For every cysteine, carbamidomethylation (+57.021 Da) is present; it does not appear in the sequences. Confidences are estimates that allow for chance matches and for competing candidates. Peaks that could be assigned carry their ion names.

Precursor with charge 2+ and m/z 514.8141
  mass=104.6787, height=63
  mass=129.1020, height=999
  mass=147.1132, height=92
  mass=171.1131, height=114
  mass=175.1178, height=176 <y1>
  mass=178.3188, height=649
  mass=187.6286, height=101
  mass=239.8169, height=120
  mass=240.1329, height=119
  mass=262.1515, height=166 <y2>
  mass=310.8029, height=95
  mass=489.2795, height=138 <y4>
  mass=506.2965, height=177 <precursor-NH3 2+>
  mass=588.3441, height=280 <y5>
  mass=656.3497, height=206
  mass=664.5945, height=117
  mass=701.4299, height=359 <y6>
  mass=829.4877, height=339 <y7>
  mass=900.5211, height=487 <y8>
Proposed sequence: KAQLVQVSR
Est. probability: 0.99
Runners-up: none
Mods: none; Formula: C44H81N15O13; Calculated monoisotopic mass: 1027.6138 Da; Precursor error: -0.2 ppm; Cleavages seen: 7 of 8; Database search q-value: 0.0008; Neutral mass: 1027.614 Da

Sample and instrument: The sample was sourced from Xenopus laevis. Sample conditions: material: egg extract replicating chromatin; fraction: band 07. The peptides result from digestion with trypsin. Instrument of acquisition: Orbitrap Fusion Lumos.